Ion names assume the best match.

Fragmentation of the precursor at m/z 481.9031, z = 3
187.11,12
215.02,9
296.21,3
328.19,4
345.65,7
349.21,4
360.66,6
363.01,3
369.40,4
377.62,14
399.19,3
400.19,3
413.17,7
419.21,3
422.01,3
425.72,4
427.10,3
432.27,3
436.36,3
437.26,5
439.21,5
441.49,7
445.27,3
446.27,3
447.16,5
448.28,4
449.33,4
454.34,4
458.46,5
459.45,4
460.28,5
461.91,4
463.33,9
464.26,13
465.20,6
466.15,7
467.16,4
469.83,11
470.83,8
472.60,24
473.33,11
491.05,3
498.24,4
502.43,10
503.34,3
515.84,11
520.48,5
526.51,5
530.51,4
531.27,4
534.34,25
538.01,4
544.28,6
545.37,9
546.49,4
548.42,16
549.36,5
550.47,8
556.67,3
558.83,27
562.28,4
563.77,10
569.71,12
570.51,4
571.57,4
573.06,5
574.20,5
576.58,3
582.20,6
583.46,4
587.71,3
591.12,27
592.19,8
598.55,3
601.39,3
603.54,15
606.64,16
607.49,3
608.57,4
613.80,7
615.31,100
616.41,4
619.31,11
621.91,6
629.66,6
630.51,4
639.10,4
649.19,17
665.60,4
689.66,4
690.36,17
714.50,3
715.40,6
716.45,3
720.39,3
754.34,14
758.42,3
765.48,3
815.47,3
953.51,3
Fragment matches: 349.21: y3+ +MAK, 754.34: y6+ +YNQ, 377.62: y6++, 953.51: y9+ +AGA, 558.83: y10++ +Y, 615.31: y11++ +I, 215.02: b2+ +DV, 328.19: b3+ +I, 562.28: b5+ +YA, 619.31: b6+ +G, 690.36: b7+ +A, 548.42: b10++ +YNQ, 649.19: b12++ +MA, 473.33: b4-H2O+, 544.28: b5-H2O+, 187.11: a2+
Match: DVIYAGAYNQMAK [high, 99%]
PTMs: none
Elemental formula: C64H98N16O20S
Calculated mass: 1442.6864 Da
Cleavages seen: 8 of 12
Observed mass: 1442.687 Da
Order not shown by the fragments: D1-V2, Y8-Q10, M11-A12

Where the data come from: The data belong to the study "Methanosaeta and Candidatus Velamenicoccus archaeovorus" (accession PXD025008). Experimental condition: run type: fraction series; organism: Methanosaeta and Candidatus Velamenicoccus archaeovorus (enrichment culture); material: cells; medium: methanogenic medium with limonene as carbon source; fraction: gel slice 10. Enzyme: trypsin. Mass spectrometer: LTQ Orbitrap Velos. Fragmentation method: CID. Low-resolution MS/MS; allow 0.5 m/z on fragment masses.